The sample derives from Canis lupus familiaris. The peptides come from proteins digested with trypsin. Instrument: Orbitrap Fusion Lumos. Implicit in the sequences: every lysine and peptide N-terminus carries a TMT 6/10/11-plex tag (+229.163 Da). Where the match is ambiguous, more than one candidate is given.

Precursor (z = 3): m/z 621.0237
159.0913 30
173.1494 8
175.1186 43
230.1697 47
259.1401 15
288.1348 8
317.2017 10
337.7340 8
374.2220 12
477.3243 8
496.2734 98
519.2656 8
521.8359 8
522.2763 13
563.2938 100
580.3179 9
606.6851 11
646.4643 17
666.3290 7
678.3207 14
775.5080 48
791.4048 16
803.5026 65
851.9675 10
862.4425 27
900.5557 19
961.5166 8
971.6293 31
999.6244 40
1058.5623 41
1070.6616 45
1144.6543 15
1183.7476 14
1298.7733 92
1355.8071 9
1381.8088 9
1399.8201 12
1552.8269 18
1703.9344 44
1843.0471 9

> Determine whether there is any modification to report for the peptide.
No, none.

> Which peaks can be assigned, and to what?
159.0913: imm. W
175.1186: y1
230.1697: tag ion
259.1401: y2-NH3
288.1348: int(TW)
317.2017: b1
337.7340: b2^2
496.2734: int(PVALD)
563.2938: y4
646.4643: a2
678.3207: y5
775.5080: a3
791.4048: y6
803.5026: b3
862.4425: y7
900.5557: b4
961.5166: y8
971.6293: a5
999.6244: b5
1058.5623: y9
1070.6616: b6
1183.7476: b7
1298.7733: b8
1381.8088: b9-H2O
1399.8201: b9

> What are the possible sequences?
SKEPVALDTWTR
How sure: firm, 99%